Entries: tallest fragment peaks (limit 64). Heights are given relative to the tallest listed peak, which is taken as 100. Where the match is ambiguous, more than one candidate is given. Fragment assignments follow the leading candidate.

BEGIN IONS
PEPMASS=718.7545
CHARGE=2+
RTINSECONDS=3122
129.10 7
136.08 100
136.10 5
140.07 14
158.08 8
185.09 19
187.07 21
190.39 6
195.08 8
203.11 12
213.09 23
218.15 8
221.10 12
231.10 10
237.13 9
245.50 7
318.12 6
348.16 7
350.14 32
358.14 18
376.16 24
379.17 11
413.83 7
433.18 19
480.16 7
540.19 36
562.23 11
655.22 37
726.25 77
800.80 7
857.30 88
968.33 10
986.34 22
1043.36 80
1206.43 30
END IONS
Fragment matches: y2 at 218.15 | y3 at 379.17 | y4 at 540.19 | y5 at 655.22 | y6 at 726.25 | y7 at 857.30 | y8 at 986.34 | y9 at 1043.36 | y10 at 1206.43 | b2 at 231.10 | y1-H2O at 129.10 | y8-H2O at 968.33 | b2-H2O at 213.09 | b3-H2O at 376.16 | b4-H2O at 433.18 | b5-H2O at 562.23 | a2 at 203.11 | internal-GE at 187.07 | internal-YG at 221.10 | internal-GEM at 318.12 | internal-YGE at 350.14 | immonium Y at 136.08
Best candidate: ETYGEMADC[+58.0055]C[+58.0055]AK [very high, 99%]
PTMs: carboxymethylation on C9 and carboxymethylation on C10; Molecular formula: C56H85N13O25S3; Precursor mass error: +0.2 ppm; Share of listed intensity explained: 85%; Cleavages seen: 9 of 11; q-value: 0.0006; Source protein: Albumin (ALB, P02768); Location: 106-117; Order not fixed by the main ion series: E1-T2, A11-K12

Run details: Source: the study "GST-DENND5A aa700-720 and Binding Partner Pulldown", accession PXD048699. The sample is from Rattus norvegicus. Digestion enzyme: trypsin. Measurements were performed with Orbitrap Fusion as the instrument.